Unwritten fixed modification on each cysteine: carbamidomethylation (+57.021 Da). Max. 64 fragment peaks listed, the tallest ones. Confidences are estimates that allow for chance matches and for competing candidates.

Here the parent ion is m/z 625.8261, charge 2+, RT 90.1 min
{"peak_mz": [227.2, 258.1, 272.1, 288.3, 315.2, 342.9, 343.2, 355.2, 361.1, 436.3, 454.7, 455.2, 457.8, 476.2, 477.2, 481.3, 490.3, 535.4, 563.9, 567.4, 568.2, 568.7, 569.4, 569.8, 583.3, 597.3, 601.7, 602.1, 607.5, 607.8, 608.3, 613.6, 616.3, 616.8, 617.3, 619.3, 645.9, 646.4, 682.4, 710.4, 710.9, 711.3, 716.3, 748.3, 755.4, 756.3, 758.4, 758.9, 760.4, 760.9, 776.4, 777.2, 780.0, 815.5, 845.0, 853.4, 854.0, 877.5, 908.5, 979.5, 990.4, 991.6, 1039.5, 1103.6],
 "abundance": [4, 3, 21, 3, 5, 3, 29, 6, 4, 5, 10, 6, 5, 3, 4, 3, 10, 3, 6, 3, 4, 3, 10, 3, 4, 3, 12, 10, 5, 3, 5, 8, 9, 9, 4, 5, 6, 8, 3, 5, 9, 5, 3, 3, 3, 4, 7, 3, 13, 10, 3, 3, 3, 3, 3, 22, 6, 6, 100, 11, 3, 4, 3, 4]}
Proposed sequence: TGLAPEFVNFR [99%]
Formula: C58H87N15O16 | Mass error: -6.3 ppm | Bonds covered: 5 of 10 | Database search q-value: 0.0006 | From protein: alpha-1,2-Mannosidase (AB1Y20_010206, A0AB34K6S1) | Location: 599-609 | Observed mass: 1249.638 Da
Annotated peaks: 272.1 is b3, 315.2 is a4, 343.2 is b4, 436.3 is y3, 454.7 is y7++, 490.3 is y8++, 535.4 is y4, 569.4 is b6, 616.8 is p-H2O++, 682.4 is y5, 716.3 is b7, 815.5 is b8, 908.5 is y7, 979.5 is y8

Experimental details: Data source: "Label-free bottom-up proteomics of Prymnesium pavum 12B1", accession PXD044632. Taxon: Prymnesium parvum. Sample conditions: strain: 12B1; material: lyophilized cell pellet; extract: tryptic peptides (urea/SDS lysate). Enzyme: trypsin. For these measurements the instrument was Orbitrap Fusion and fragmentation was done by CID. MS2 resolution: low (0.5 m/z tolerance).